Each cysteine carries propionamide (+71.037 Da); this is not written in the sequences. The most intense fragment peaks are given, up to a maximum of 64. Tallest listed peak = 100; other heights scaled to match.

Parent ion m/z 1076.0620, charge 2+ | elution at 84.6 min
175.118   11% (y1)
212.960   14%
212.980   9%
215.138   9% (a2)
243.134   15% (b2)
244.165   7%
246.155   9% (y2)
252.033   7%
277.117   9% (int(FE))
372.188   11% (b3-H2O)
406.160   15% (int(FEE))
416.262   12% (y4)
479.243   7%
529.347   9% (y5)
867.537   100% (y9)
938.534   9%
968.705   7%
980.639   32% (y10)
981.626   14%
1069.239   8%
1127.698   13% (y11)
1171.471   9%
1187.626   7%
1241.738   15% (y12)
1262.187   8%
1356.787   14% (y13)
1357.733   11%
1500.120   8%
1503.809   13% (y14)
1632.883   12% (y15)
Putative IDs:
- ELFEEFDNFLPGAIIGIAR: 99%
Chemical formula: C101H151N23O29; Error: +2.2 ppm; Share of listed intensity explained: 71%; Bond coverage: 12 of 18; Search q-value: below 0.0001; Organism: Bos taurus; Measured neutral mass: 2150.109 Da; Residues the ladder does not order: E1-L2, F3-E4, P11-I14, G16-I17

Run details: The sample was obtained from Bos taurus. Sample conditions: strain: German Holstein; material: kidney cortex and medulla; medium: total mixed ration, 15% crude protein. Proteolytic enzyme: trypsin. Analysis was carried out on Q Exactive HF.